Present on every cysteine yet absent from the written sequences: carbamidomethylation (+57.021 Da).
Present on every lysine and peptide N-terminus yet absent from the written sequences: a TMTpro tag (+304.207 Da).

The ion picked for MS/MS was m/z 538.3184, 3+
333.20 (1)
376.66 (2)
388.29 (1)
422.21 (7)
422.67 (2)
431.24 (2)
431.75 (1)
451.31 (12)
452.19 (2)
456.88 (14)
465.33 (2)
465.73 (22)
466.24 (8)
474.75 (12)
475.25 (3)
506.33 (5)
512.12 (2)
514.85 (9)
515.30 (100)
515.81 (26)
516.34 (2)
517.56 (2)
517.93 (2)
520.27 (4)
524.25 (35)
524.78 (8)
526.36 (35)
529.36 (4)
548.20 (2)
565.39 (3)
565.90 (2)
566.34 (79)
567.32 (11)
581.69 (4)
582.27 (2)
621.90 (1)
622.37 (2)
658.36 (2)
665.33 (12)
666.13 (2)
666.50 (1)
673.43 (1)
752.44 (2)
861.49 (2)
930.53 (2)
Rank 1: SLPASTSVN(deam)K
Estimated probability: 0.99
Theoretical neutral mass: 1611.9329 Da | Error: +0.3 ppm | Explained intensity: 67% | Backbone bonds with an ion: 5 of 9 | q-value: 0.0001 | Source protein: Uncharacterized protein (KY5_3090, A0A291Q967) | Position in protein: 176-185 | Species: Streptomyces formicae
Fragment annotation:
451.31 y1+
566.34 y2+
665.33 y3+
376.66 y4++
506.33 y7++
861.49 b6+
431.24 b6++
474.75 b7++
524.25 b8++
422.21 b6-H2O++
930.53 b7-H2O+
465.73 b7-H2O++
515.30 b8-H2O++
452.19 y1+ M+1
567.32 y2+ M+1

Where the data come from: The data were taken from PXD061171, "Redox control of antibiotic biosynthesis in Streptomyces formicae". Species of origin: Streptomyces formicae. The sample: material: whole-cell biomass; medium: SFM agar; time: 5 days growth. Digestion: trypsin. For these measurements the instrument was Orbitrap Eclipse and fragmentation was done by CID. Expect fragment mass errors of up to 0.5 m/z.